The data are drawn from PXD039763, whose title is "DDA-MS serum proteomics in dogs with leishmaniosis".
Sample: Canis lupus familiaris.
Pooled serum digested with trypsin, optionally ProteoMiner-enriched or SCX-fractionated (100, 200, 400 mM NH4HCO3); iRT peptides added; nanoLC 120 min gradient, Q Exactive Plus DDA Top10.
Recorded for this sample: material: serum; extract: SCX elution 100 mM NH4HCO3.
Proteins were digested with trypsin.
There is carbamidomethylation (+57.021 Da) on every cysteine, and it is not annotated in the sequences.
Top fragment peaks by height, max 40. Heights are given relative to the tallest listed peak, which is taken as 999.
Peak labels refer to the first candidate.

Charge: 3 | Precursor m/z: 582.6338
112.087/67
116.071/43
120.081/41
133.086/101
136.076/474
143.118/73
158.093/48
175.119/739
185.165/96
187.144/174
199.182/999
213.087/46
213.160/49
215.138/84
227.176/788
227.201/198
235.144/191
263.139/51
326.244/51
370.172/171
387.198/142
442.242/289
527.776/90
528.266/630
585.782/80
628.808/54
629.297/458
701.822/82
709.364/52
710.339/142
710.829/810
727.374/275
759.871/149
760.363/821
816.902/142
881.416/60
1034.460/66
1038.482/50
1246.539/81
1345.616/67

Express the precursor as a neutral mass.
1744.880 Da, where the mass equals 3 times (m/z − 1.00728).

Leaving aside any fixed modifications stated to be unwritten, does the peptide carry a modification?
No reportable modification.

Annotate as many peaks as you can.
175.119 [y1] | 387.198 [y3] | 727.374 [y7] | 442.242 [y8^2] | 528.266 [y10^2] | 585.782 [y11^2] | 629.297 [y12^2] | 710.829 [y13^2] | 760.363 [y14^2] | 816.902 [y15^2] | 227.176 [b2] | 326.244 [b3] | 158.093 [y1-17] | 370.172 [y3-17] | 709.364 [y7-18] | 701.822 [y13-18^2] | 199.182 [a2] | 185.165 [internal LV-28] | 213.087 [internal PD] | 213.160 [internal LV] | 235.144 [internal VY-28] | 263.139 [internal VY] | 112.087 [R-17 immonium] | 136.076 [Y immonium]

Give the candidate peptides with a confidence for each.
1. LLVYSDGDRPSGVPDR, probability 99%

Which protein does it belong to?
Ig-like domain-containing protein (A0A8C0P0P9), residues 101 to 116; number of other genes with the same peptide: 5.

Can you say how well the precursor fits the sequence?
Against the calculated m/z of 582.6321, the error is +3.0 ppm.